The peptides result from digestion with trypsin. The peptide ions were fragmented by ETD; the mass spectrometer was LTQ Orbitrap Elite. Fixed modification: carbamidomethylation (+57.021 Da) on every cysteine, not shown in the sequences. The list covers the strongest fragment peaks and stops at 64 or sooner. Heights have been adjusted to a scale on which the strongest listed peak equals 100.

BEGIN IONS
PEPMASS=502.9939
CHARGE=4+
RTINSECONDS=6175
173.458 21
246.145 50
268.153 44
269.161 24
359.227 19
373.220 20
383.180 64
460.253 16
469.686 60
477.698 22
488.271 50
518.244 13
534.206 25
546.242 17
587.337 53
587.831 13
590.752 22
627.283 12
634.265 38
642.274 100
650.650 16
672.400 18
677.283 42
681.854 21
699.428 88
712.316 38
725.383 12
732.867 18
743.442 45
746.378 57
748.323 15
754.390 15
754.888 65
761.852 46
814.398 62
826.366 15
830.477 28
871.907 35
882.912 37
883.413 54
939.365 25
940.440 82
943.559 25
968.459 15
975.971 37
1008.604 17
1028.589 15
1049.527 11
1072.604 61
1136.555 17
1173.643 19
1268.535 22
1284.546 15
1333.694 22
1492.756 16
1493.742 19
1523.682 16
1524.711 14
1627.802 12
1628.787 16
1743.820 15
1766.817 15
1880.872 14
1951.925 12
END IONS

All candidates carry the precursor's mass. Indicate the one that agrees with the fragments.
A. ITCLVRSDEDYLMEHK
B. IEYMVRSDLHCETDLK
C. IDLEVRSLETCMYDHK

C fits best. c and z ions matched to peaks: 4 for A, 5 for B and 27 for C.

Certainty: 0.99
Explained peaks: [(246.145, "c2"), (268.153, "z2"), (269.161, "z2+H"), (359.227, "c3"), (383.180, "z3"), (469.686, "z7 2+"), (488.271, "c4"), (534.206, "z8 2+"), (546.242, "z4"), (587.337, "c5"), (590.752, "z9 2+"), (634.265, "z10 2+"), (677.283, "z5"), (712.316, "z11 2+"), (732.867, "c12 2+"), (743.442, "c6"), (761.852, "z12 2+"), (814.398, "c13 2+"), (826.366, "z13 2+"), (830.477, "c7"), (871.907, "c14 2+"), (882.912, "z14 2+"), (883.413, "z14 2+ isotope"), (940.440, "c15 2+"), (943.559, "c8"), (1072.604, "c9"), (1173.643, "c10"), (1268.535, "z10+H"), (1333.694, "c11"), (1627.802, "c13")]